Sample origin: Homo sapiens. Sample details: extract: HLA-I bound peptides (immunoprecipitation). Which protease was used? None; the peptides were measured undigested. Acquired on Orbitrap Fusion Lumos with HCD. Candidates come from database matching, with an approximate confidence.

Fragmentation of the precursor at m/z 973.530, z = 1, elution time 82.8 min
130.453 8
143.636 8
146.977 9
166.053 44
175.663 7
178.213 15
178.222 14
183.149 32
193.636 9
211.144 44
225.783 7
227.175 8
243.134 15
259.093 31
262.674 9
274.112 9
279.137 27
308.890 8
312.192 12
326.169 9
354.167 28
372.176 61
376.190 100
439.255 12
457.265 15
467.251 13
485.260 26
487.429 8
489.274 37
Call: EELILPIM(+15.99) (secure, 99%)
PTMs: oxidation on M8
Molecular formula: C44H76N8O14S
Calculated monoisotopic mass: 972.5202 Da
Bond coverage: 6 of 7
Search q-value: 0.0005
Source protein: BTB/POZ domain-containing protein KCTD20 (KCTD20, Q7Z5Y7)
Order not shown by the fragments: none
Peaks accounted for:
y1+ 166.053
LP-CO internal 183.149
LP internal 211.144
LI internal 227.175
EL internal 243.134
b2+ 259.093
y2+ 279.137
y3-CH4SO+ 312.192
b3+ 372.176
y3+ 376.190
a4+ 457.265
b4-H2O+ 467.251
b4+ 485.260
y4+ 489.274